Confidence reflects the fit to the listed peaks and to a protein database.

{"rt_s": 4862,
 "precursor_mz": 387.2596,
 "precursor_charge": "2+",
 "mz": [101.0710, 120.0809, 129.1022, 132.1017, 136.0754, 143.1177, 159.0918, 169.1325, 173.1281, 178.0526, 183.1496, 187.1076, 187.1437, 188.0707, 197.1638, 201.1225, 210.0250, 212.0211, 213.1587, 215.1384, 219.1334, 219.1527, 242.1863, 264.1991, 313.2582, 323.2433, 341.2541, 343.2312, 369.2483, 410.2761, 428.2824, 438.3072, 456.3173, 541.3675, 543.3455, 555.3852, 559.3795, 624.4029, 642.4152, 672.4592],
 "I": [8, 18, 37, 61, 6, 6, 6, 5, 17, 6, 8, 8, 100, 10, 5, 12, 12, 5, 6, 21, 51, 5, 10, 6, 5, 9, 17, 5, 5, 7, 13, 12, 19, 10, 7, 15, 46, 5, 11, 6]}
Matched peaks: 132.10 y1, 187.11 int VS, 187.14 a2, 201.12 y2-H2O, 213.16 int LV, 215.14 b2, 219.13 y2, 242.19 int LK, 341.25 int KLV, 343.23 b3, 428.28 int KLVS, 438.31 b4-H2O, 456.32 b4, 541.37 y5-H2O, 555.39 b5, 559.38 y5, 624.40 b6-H2O, 642.42 b6, 672.46 y6
Candidate sequences: {"TLKLVSL": "confident"}
Modified residues: none
Formula: C36H68N8O10
Share of listed intensity explained: 69%
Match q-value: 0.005
Taxon: Homo sapiens
Order not fixed by the main ion series: none

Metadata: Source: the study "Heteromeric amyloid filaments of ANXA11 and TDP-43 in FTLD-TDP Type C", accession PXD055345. The specimen is from Homo sapiens. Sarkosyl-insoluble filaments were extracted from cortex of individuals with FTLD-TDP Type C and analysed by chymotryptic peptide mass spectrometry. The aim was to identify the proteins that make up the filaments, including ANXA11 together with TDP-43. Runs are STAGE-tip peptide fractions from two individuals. Experimental condition: material: prefrontal cortex, sarkosyl-insoluble filament extract; clinical group: FTLD-TDP type C; extract: sarkosyl-insoluble, chymotrypsin digest; fraction: 4. Protease: chymotrypsin. Instrument: Q Exactive Plus (fragmentation by HCD).